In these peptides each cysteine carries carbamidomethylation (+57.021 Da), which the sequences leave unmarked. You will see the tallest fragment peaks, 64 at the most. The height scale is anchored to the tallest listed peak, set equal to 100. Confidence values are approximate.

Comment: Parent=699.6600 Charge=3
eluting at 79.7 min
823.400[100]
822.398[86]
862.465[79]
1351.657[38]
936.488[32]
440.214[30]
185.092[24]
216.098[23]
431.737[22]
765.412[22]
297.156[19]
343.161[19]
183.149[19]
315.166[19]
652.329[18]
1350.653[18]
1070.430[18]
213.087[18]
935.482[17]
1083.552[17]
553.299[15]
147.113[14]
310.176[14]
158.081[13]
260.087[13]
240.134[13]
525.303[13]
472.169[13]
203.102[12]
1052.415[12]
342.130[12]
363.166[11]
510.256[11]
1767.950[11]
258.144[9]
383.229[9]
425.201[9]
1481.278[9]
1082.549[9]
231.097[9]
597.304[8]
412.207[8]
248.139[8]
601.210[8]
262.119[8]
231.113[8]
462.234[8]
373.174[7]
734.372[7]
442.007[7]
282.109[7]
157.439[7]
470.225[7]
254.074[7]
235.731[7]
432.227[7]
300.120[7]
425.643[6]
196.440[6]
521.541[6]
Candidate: ETSGDEKPDEFPINDIYK [fairly high]
Modifications: none | Calculated monoisotopic mass: 2095.9586 Da | Precursor error: -0.2 ppm | Bond coverage: 7 of 17 | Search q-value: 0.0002
Marked peaks: y7 = 862.47 | int(PIND) = 440.21 | y7++ = 431.74 | y6 = 765.41 | int(IND) = 343.16 | y5 = 652.33 | y11 = 1350.65 | b10-H2O = 1070.43 | b2-H2O = 213.09 | int(PINDI) = 553.30 | y1 = 147.11 | y2 = 310.18 | int(SGD) = 260.09 | b5-H2O = 472.17 | a2 = 203.10 | int(PDE) = 342.13 | b2 = 231.10 | b6-H2O = 601.21 | int(DEKP) = 470.23 | b3-H2O = 300.12

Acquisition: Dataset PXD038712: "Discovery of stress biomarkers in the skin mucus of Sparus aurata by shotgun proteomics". Taxonomy: Sparus aurata. Sample details: material: skin mucus; treatment: hypoxia. The peptides come from proteins digested with trypsin. Source instrument: Q Exactive.